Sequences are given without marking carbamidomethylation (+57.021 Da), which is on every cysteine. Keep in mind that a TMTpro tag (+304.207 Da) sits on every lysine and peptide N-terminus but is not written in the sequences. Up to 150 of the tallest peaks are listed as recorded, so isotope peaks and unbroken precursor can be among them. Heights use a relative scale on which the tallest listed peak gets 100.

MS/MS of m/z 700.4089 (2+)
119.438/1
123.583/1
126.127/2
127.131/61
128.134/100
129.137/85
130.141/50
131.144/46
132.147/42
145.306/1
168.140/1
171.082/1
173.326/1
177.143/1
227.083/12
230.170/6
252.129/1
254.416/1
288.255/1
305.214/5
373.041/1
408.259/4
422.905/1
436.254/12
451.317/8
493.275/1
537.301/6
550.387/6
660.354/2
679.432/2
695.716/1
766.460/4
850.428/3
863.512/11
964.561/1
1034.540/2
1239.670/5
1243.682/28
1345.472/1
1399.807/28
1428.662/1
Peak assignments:
128.134 → reporter ion
129.137 → reporter ion
127.131 → reporter ion
130.141 → reporter ion
131.144 → reporter ion
132.147 → reporter ion
1399.807 → precursor
436.254 → b1
863.512 → y5
451.317 → y1
550.387 → y2
537.301 → b2
305.214 → intact tag
408.259 → a1
766.460 → y4
850.428 → b5
679.432 → y3
126.127 → reporter ion
964.561 → y6
Peptide call: MTPSEVK, near certain
Mods: only the fixed ones
Formula: C49[13C]14H108N10[15N]4O18S
Calculated monoisotopic mass: 1398.8038 Da
Precursor mass error: -0.4 ppm
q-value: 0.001

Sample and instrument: For digestion, trypsin was used. Which instrument? Orbitrap Exploris 480. Fragment peaks have been charge-reduced to 1+ wherever their charge could be determined.